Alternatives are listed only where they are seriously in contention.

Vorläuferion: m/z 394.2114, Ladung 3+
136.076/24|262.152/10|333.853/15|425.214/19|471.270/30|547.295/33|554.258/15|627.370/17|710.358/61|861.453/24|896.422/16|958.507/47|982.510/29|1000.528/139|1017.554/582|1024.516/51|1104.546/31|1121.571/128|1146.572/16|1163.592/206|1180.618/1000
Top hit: RKADRESRY (prob. 0.90)
Molecular formula: C48H81N19O16
Calculated monoisotopic mass: 1179.6109 Da
Precursor error: +1.3 ppm
Matched intensity: 51%
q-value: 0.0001
Protein match: FACT complex subunit SPT16 (SUPT16H, Q9Y5B9)
Location: 998-1006
Measured neutral mass: 1179.612 Da
Residues the ladder does not order: A3-D4, S7-Y9
Ions assigned:
425.214 → y3
554.258 → y4
710.358 → y5
896.422 → y7
1024.516 → y8
471.270 → b4
627.370 → b5
982.510 → b8-NH3
1180.618 → precursor
136.076 → immonium Y

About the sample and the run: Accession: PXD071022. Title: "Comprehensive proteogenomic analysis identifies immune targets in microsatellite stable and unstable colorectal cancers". This one is from Homo sapiens. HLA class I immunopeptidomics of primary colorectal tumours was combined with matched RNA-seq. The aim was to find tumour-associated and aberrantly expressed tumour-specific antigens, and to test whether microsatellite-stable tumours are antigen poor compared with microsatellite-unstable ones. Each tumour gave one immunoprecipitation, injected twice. Experimental condition: material: primary tumor tissue (colon); clinical group: colorectal adenocarcinoma; extract: HLA class I peptides (W6/32 immunoprecipitation). These are peptides measured without any protease digest. Instrument for these spectra: Orbitrap Ascend.